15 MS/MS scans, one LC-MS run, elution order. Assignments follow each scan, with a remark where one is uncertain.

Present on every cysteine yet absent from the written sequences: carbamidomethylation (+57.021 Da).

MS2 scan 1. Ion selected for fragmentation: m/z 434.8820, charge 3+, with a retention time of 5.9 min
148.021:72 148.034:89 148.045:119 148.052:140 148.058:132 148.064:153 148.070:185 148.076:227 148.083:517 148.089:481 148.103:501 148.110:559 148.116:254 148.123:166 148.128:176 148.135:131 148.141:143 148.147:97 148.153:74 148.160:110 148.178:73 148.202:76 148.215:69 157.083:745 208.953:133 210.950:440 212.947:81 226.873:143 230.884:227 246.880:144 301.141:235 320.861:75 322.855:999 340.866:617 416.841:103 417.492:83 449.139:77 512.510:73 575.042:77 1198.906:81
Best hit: unassigned

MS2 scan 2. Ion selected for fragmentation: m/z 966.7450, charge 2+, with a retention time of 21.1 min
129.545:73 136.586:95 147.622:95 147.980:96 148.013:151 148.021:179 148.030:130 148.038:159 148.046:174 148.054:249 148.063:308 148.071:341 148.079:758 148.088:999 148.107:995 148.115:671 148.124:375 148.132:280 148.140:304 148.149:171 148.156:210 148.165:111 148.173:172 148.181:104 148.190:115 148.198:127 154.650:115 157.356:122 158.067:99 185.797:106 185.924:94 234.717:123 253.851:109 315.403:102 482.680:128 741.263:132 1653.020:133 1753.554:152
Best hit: no confident match

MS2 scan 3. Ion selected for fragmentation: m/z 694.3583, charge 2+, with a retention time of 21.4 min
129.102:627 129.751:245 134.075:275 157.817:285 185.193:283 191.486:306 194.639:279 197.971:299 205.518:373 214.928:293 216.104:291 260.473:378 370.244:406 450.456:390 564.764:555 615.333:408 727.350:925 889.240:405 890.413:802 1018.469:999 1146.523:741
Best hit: IKQQYAESQHR (prob. 90%)
Elemental formula: C59H94N20O19 | Monoisotopic mass: 1386.7004 Da
Fragment assignments:
370.244,b3
564.764,y9-18^2
727.350,y6
890.413,y7
1018.469,y8
1146.523,y9

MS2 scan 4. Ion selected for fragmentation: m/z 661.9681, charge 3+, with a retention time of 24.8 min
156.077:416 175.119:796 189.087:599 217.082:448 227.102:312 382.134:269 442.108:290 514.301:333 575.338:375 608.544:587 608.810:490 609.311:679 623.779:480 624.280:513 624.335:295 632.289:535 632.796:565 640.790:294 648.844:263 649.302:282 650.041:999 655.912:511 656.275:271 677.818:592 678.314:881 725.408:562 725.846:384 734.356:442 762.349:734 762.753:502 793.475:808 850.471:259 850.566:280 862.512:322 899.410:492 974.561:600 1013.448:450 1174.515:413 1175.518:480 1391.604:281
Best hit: SENGELGNGLNHSNNNGTR (prob. 90%)
Elemental formula: C76H122N30O33 | Monoisotopic mass: 1982.8791 Da
Fragment assignments:
175.119,y1
189.087,a2
217.082,b2
640.790,y12-17^2
649.302,y12^2
677.818,y13^2
678.314,y13^2+i
725.846,y14-17^2
734.356,y14^2
762.349,y7
899.410,y8
1013.448,y9

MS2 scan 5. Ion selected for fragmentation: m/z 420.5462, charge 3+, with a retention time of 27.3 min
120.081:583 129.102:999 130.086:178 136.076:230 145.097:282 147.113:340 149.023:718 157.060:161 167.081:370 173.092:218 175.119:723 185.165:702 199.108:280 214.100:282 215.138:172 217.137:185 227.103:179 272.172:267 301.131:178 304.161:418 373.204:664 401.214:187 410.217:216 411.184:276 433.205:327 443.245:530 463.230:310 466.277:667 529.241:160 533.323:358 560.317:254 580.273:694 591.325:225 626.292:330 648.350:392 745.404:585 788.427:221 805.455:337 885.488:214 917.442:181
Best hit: no reliable match

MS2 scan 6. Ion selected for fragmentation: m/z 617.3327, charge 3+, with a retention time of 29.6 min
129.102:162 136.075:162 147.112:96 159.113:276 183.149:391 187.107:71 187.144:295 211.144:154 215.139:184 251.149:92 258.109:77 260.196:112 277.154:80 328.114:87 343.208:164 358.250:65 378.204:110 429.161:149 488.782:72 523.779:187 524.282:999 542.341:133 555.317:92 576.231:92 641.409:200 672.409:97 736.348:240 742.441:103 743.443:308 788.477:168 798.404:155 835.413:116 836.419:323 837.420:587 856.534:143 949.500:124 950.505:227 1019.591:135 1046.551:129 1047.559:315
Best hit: no reliable match

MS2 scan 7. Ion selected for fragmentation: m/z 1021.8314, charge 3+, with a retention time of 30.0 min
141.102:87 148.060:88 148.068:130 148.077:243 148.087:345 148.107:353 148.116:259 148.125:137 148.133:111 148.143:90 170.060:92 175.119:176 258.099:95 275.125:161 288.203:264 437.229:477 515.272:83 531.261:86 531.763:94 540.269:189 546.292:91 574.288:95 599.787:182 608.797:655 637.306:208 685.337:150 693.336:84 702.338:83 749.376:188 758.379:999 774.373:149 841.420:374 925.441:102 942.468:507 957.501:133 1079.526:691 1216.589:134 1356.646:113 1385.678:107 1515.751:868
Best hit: unidentified

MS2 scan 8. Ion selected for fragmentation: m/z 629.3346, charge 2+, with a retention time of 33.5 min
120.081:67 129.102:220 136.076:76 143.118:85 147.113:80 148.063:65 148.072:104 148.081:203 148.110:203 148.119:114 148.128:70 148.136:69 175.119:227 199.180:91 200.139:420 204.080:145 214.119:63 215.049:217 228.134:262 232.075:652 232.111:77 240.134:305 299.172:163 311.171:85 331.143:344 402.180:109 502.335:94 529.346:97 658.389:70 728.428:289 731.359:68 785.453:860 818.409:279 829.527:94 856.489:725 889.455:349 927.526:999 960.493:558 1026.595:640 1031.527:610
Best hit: not identified

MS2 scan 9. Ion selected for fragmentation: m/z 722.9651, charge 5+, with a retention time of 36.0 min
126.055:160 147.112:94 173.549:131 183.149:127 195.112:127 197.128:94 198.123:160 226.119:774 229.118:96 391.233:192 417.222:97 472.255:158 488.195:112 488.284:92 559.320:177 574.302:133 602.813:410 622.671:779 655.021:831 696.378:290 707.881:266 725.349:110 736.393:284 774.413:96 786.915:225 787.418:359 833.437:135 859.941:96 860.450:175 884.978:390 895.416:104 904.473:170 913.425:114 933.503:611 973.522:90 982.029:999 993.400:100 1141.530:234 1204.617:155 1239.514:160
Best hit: unknown

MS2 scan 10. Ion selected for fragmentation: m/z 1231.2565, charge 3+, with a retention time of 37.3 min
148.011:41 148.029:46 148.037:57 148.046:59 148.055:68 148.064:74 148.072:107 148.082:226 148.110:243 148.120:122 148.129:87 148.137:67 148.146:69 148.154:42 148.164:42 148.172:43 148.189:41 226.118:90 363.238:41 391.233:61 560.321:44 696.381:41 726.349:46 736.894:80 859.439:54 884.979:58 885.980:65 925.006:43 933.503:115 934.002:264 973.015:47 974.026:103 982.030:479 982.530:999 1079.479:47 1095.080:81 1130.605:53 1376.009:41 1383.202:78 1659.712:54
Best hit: no reliable match

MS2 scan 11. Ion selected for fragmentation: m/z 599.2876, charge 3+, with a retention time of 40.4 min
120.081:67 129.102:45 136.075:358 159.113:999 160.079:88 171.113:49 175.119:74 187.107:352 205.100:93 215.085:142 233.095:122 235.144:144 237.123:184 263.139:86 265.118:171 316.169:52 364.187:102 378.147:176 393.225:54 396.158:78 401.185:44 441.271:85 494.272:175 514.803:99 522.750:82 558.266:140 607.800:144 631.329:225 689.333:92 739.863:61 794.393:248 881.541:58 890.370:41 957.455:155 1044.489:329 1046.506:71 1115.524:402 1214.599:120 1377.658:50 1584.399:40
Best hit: SVMTYVASYYHTFAR (prob. 99%)
Elemental formula: C83H118N20O23S | Monoisotopic mass: 1794.8399 Da
Fragment assignments:
120.081,F immonium
136.075,Y immonium
159.113,a2
171.113,int. VA
175.119,y1
187.107,b2
205.100,int. MT-28
215.085,int. MT-18
233.095,int. MT
235.144,int. YV-28
237.123,int. TY-28
263.139,int. YV
265.118,int. TY
316.169,y5^2
364.187,int. TYV
378.147,int. MTY-18
393.225,y3
396.158,int. MTY
401.185,b4-18
494.272,y4
522.750,y8^2
558.266,y9^2
607.800,y10^2
631.329,y5
689.333,y11^2
739.863,y12^2
794.393,y6
957.455,y7
1044.489,y8
1115.524,y9
1214.599,y10
1377.658,y11

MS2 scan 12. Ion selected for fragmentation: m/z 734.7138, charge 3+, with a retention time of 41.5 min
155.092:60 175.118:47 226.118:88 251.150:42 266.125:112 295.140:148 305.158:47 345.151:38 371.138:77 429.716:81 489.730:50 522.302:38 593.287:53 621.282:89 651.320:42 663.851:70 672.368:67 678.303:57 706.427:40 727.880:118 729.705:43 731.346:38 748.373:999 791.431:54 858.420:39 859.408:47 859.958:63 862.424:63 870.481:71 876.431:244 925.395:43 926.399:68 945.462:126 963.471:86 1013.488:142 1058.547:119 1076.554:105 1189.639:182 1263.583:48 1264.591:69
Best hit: (pyro)-QGAMLHGLATLLHQPAYNQR (prob. 99%)
Elemental formula: C97H152N30O27S | Monoisotopic mass: 2201.1164 Da
Fragment assignments:
175.118,y1
226.118,int. QP
251.150,int. LH
266.125,int. HQ
371.138,b4
593.287,a6
621.282,b6
651.320,y5
663.851,b13^2
678.303,b7
727.880,b14^2
731.346,y6-17
748.373,y6
791.431,y14^2
859.408,y7-17
859.958,y15^2
862.424,b9
876.431,y7
945.462,b10-18
963.471,b10
1013.488,y8
1058.547,b11-18
1076.554,b11
1189.639,b12

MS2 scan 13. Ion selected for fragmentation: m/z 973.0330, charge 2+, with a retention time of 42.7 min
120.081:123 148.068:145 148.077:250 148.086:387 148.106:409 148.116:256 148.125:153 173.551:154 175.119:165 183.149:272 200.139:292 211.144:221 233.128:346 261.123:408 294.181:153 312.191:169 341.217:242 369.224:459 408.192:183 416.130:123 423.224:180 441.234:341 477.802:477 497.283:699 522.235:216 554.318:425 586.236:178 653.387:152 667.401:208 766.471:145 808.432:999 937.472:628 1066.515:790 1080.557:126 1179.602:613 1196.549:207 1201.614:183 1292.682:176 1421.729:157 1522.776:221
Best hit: VLPLTELLEEPVDQPPR (prob. 99%)
Elemental formula: C88H145N21O28 | Monoisotopic mass: 1944.0568 Da
Fragment assignments:
175.119,y1
183.149,int. LP-28
211.144,int. LP
294.181,int. PLT-18
312.191,int. PLT
369.224,y3
441.234,int. PLTE
497.283,y4
554.318,int. PLTEL
653.387,b6
667.401,int. PLTELL
766.471,b7
808.432,y7
937.472,y8
1066.515,y9
1179.602,y10
1292.682,y11
1421.729,y12
1522.776,y13

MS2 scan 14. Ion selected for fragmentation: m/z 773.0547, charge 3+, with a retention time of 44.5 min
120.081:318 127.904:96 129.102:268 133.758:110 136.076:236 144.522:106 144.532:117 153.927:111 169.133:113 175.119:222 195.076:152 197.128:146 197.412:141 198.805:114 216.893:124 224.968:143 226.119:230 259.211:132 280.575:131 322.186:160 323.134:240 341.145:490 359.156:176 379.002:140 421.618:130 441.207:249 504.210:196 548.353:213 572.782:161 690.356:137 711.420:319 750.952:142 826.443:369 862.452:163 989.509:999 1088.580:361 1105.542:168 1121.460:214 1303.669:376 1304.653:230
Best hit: ETQYPVAPQSQVYDYILFR (prob. 99%)
Elemental formula: C108H157N25O32 | Monoisotopic mass: 2316.1426 Da
Fragment assignments:
120.081,F immonium
136.076,Y immonium
169.133,int. PV-28
175.119,y1
197.128,int. PV
226.119,int. PQ
322.186,y2
341.145,b3-18
359.156,b3
441.207,int. PQSQ
504.210,b4-18
548.353,y4
711.420,y5
826.443,y6
989.509,y7
1088.580,y8
1303.669,y10

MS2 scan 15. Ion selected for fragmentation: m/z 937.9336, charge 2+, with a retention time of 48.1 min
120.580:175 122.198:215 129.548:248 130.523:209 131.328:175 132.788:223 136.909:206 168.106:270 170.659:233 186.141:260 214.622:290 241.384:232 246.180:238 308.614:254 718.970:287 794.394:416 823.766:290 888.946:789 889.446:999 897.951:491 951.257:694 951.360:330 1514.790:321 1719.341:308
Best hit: none found

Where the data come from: Enzyme: trypsin. Data were collected on Orbitrap Fusion.